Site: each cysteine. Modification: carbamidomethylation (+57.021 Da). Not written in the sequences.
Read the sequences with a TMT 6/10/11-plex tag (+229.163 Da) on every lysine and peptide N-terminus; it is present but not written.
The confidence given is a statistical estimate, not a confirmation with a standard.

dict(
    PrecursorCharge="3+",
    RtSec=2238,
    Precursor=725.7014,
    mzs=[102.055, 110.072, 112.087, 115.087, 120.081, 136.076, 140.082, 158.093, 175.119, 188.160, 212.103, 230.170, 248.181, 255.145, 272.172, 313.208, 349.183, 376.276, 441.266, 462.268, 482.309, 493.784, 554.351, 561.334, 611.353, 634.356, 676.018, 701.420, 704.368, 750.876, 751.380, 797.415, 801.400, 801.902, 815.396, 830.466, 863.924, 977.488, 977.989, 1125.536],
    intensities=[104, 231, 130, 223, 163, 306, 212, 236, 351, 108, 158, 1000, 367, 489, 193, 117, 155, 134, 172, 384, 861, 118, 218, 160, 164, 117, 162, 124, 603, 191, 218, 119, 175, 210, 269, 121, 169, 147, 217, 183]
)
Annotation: 175.119: y1; 272.172: y2; 482.309: y4; 611.353: y5; 797.415: y7; 1125.536: y10; 158.093: y1-NH3; 255.145: y2-NH3; 441.266: b2-CH4SO; 554.351: b3-CH4SO; 701.420: b4-CH4SO; 830.466: b5-CH4SO; 704.368: parent-CH4SO³⁺; 102.055: immonium E; 112.087: immonium R-NH3; 120.081: immonium F; 230.170: intact tag
Shortlist:
* M(ox)QLFERPCAGEEPLPR, 0.90
PTMs: oxidation on M1; Molecular formula: C91[13C]4H152N25[15N]O28S2; Monoisotopic mass: 2174.0815 Da; Error: +0.4 ppm; Bonds covered: 6 of 15; Observed mass: 2174.082 Da

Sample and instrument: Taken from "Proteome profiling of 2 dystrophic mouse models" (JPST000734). Sample source (organism): Mus musculus. Recorded for this sample: strain: C57BL/6 background; material: tibialis anterior muscle; health: mixed: healthy and Duchenne muscular dystrophy models; time: 16 weeks of age; multiplexed genotypes: wild type, mdx, mdx52 (3 mice each); fraction: IEF fraction 70. The proteins were cleaved with trypsin. Mass spectrometer Q Exactive, fragmentation HCD.